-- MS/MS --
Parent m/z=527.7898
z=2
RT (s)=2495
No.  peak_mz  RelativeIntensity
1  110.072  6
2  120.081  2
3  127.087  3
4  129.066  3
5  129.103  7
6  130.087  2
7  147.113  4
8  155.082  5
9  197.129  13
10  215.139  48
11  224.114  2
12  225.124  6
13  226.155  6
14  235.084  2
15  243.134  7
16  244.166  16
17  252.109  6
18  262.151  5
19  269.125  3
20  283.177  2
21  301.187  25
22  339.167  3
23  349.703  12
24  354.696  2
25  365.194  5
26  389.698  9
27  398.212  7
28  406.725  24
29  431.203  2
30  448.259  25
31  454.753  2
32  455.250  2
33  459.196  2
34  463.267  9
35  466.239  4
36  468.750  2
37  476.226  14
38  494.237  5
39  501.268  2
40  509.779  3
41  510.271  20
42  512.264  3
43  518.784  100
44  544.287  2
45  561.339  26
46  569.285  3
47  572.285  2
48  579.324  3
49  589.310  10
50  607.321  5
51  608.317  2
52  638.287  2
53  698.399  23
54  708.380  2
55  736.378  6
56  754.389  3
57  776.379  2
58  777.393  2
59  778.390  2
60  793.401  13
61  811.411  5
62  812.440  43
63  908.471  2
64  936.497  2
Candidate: EINHLFGPK
Est. probability: 0.99
Modifications: none
Bond coverage: 8 of 8
From protein: Aspartoacylase (ASPA, P45381)
Taxon: Homo sapiens
Neutral mass: 1053.565 Da
Order not fixed by the main ion series: none
Explained peaks: 518.784 precursor-H2O^2+; 215.139 a2; 812.440 y7; 561.339 y5; 448.259 y4; 301.187 y3; 406.725 y7^2+; 698.399 y6; 244.166 y2; 476.226 b4-H2O; 793.401 b7-H2O; 349.703 y6^2+; 589.310 b5-H2O; 463.267 y8^2+; 243.134 b2; 129.103 y1-H2O; 398.212 y7-NH3^2+; 225.124 b2-H2O; 110.072 imm. H; 736.378 b6-H2O; 252.109 int NH; 226.155 y2-H2O; 494.237 b4; 811.411 b7; 607.321 b5; 365.194 int INH; 155.082 int GP; 147.113 y1; 466.239 a4; 579.324 a5; 754.389 b6; 512.264 int NHLF; 127.087 int GP-CO; 339.167 b3-H2O; 120.081 imm. F; 283.177 y3-H2O; 454.753 y8-NH3^2+; 130.087 y1-NH3; 908.471 b8; 224.114 int NH-CO

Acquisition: Source organism: Homo sapiens. Which fragmentation method? HCD.